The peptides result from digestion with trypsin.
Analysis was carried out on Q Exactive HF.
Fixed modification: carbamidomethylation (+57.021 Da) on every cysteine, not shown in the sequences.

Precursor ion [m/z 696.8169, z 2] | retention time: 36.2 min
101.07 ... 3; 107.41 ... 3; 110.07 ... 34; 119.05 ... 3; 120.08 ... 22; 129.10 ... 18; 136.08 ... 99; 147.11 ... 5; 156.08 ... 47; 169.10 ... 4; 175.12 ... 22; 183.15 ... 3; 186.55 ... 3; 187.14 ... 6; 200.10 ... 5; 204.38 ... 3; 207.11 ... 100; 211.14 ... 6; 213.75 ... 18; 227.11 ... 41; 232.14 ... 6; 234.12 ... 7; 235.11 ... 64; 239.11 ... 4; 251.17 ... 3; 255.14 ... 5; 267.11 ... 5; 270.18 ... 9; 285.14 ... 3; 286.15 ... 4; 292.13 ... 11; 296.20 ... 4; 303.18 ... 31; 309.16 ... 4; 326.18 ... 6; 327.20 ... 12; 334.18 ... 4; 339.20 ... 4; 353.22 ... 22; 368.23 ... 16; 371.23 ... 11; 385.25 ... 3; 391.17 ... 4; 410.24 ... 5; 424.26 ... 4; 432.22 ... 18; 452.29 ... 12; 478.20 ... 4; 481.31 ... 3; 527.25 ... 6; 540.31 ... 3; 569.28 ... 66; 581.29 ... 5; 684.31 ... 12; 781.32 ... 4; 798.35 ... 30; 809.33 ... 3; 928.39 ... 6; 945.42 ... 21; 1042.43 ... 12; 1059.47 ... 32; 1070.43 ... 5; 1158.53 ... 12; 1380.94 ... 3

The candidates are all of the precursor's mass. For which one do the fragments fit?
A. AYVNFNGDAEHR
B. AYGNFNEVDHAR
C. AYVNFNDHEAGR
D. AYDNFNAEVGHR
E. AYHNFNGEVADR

Pick C, AYVNFNDHEAGR. Matched b and y ion counts: 8 for A, 4 for B, 12 for C, 3 for D and 3 for E.

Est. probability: 0.99
Matched peaks: 110.07 imm H; 120.08 imm F; 136.08 imm Y; 175.12 y1; 207.11 a2; 232.14 y2; 235.11 b2; 239.11 int HE-CO; 267.11 int HE; 286.15 y3-NH3; 303.18 y3; 334.18 b3; 432.22 y4; 569.28 y5; 684.31 y6; 781.32 y7-NH3; 798.35 y7; 928.39 y8-NH3; 945.42 y8; 1042.43 y9-NH3; 1059.47 y9; 1158.53 y10